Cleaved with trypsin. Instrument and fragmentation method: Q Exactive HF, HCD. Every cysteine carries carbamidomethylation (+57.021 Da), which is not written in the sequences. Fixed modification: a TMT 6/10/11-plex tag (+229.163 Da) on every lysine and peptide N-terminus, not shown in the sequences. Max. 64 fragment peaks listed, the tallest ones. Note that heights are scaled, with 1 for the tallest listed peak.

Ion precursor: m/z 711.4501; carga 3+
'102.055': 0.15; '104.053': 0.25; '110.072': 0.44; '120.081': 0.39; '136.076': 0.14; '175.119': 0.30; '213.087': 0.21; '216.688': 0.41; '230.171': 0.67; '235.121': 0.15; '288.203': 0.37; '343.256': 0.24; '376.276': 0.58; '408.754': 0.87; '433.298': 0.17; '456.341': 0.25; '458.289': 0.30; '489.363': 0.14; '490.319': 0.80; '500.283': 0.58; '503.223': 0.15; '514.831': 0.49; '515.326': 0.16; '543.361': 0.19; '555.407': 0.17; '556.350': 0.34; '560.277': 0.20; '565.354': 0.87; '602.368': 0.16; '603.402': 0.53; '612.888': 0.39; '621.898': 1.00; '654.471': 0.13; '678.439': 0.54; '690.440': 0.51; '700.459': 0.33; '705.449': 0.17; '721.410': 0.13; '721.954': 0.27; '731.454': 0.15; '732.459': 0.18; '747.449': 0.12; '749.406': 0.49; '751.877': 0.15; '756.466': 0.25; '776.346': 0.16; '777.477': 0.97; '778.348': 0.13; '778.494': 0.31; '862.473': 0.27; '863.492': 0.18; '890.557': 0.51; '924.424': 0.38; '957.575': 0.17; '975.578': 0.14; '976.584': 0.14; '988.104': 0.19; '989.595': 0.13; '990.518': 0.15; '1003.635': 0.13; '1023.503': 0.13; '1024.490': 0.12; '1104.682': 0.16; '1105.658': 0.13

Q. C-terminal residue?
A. K (lysine).

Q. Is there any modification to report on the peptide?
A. No modifications to list.

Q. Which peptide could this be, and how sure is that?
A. KNDVLTLLSSINK
Match confidence: very high

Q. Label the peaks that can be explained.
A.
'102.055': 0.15 none; '104.053': 0.25 none; '110.072': 0.44 none; '120.081': 0.39 none; '136.076': 0.14 none; '175.119': 0.30 none; '213.087': 0.21 none; '216.688': 0.41 none; '230.171': 0.67 whole tag; '235.121': 0.15 none; '288.203': 0.37 none; '343.256': 0.24 none; '376.276': 0.58 y1; '408.754': 0.87 b3^2+; '433.298': 0.17 none; '456.341': 0.25 none; '458.289': 0.30 b4^2+; '489.363': 0.14 none; '490.319': 0.80 y2; '500.283': 0.58 none; '503.223': 0.15 none; '514.831': 0.49 b5^2+; '515.326': 0.16 none; '543.361': 0.19 none; '555.407': 0.17 none; '556.350': 0.34 b6-H2O^2+; '560.277': 0.20 none; '565.354': 0.87 b6^2+; '602.368': 0.16 none; '603.402': 0.53 y3; '612.888': 0.39 b7-H2O^2+; '621.898': 1.00 b7^2+; '654.471': 0.13 none; '678.439': 0.54 b8^2+; '690.440': 0.51 y4; '700.459': 0.33 none; '705.449': 0.17 precursor-H2O^3+; '721.410': 0.13 none; '721.954': 0.27 b9^2+; '731.454': 0.15 none; '732.459': 0.18 none; '747.449': 0.12 none; '749.406': 0.49 none; '751.877': 0.15 none; '756.466': 0.25 b10-H2O^2+; '776.346': 0.16 none; '777.477': 0.97 y5; '778.348': 0.13 none; '778.494': 0.31 none; '862.473': 0.27 none; '863.492': 0.18 none; '890.557': 0.51 y6; '924.424': 0.38 none; '957.575': 0.17 none; '975.578': 0.14 none; '976.584': 0.14 none; '988.104': 0.19 none; '989.595': 0.13 none; '990.518': 0.15 none; '1003.635': 0.13 y7; '1023.503': 0.13 none; '1024.490': 0.12 none; '1104.682': 0.16 y8; '1105.658': 0.13 none

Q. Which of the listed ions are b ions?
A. b3, b4, b5, b6, b7, b8 and b9.

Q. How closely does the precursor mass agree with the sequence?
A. The mass error is +4.7 ppm, as the calculated m/z is 711.4468.

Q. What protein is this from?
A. Spectrin alpha chain, erythrocytic 1 (Spta1, D4A678), residues 998 to 1010.

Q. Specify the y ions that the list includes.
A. y1, y2, y3, y4, y5, y6, y7 and y8.